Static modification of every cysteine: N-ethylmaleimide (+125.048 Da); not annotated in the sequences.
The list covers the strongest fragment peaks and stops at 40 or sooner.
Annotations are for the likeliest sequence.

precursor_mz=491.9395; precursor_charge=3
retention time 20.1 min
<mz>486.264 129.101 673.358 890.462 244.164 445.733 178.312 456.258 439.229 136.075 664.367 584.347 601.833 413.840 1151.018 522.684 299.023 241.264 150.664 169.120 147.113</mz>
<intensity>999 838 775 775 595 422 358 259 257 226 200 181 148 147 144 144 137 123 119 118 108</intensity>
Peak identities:
* 147.113 = y1 +K
* 244.164 = y2 +P
* 664.367 = y6
* 890.462 = y8 +PE
* 445.733 = y8++
* 673.358 = y13++
* 456.258 = b5
* 584.347 = b6 +K
* 129.101 = y1-H2O
* 439.229 = b5-NH3
* 486.264 = prec-NH3+++
* 136.075 = imm(Y)
Peptide: KGGNVKPESVYAPK - 90%
Mods: none
Molecular formula: C66H108N18O20
Calculated monoisotopic mass: 1472.7987 Da
Share of listed intensity explained: 80%
Bonds covered: 6 of 13
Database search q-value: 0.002
Neutral mass: 1472.797 Da
Residues whose order the peaks leave open: G2-V5, P7-E8, S9-A12

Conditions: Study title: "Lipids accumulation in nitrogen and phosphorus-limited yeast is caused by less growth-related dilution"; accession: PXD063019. The study covers Yarrowia lipolytica and Rhodotorula toruloides. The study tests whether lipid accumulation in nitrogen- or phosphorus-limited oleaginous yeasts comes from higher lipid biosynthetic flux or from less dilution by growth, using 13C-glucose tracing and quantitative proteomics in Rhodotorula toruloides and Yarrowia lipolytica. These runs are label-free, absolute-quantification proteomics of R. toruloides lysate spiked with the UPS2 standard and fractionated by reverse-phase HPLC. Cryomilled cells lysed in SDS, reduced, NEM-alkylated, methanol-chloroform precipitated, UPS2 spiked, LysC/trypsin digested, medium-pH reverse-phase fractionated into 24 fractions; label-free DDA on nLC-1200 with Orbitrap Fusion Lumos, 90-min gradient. Conditions of this sample: strain: IFO0880; material: cells; method: label-free data-dependent acquisition, Orbitrap Fusion Lumos. Protease used: trypsin. The technique used to fragment the peptides was HCD.